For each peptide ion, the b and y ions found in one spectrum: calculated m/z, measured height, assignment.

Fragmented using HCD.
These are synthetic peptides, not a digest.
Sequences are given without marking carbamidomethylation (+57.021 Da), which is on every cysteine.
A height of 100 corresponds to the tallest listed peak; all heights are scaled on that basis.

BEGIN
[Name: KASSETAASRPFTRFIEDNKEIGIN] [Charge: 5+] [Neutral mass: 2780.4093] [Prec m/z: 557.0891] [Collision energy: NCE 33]
	133.061; 100.0 y1
	200.139; 10.0 b2
	246.145; 7.0 y2
	287.171; 7.0 b3
	302.650; 3.0 b6++
	303.166; 3.0 y3
	374.203; 15.0 b4
	416.250; 2.0 y4
	495.254; 1.0 b10++
	503.246; 33.0 b5
	543.781; 1.0 b11++
	545.293; 1.0 y5
	584.313; 2.0 b16+++
	598.312; 2.0 y15+++
	604.294; 14.0 b6
	627.327; 2.0 b17+++
	650.346; 12.0 y16+++
	665.669; 4.0 b18+++
	675.331; 4.0 b7
	679.357; 10.0 y17+++
	703.036; 35.0 y18+++
	726.715; 32.0 y19+++
	746.382; 9.0 b20+++
	760.397; 13.0 y20+++
	787.431; 3.0 y7
	789.396; 6.0 b21+++
	803.412; 3.0 y21+++
	832.422; 4.0 y22+++
	896.965; 2.0 y15++
	989.501; 2.0 b10
END

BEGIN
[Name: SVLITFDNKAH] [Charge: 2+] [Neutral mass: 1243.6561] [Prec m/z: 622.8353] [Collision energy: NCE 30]
	156.077; 20.0 y1
	187.108; 58.0 b2
	227.114; 5.0 y2
	300.192; 86.0 b3
	355.209; 3.0 y3
	366.177; 4.0 y6++
	413.276; 8.0 b4
	416.701; 18.0 y7++
	469.252; 10.0 y4
	473.243; 18.0 y8++
	529.785; 33.0 y9++
	584.279; 13.0 y5
	731.347; 32.0 y6
	832.395; 100.0 y7
	945.479; 38.0 y8
	1058.563; 19.0 y9
	1089.594; 4.0 b10
END

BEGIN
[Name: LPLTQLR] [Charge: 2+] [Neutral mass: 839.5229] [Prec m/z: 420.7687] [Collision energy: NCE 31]
	175.119; 10.0 y1
	211.144; 25.0 b2
	288.203; 3.0 y2
	364.227; 68.0 y6++
	416.262; 8.0 y3
	517.309; 96.0 y4
	553.334; 2.0 b5
	630.393; 100.0 y5
	727.446; 58.0 y6
END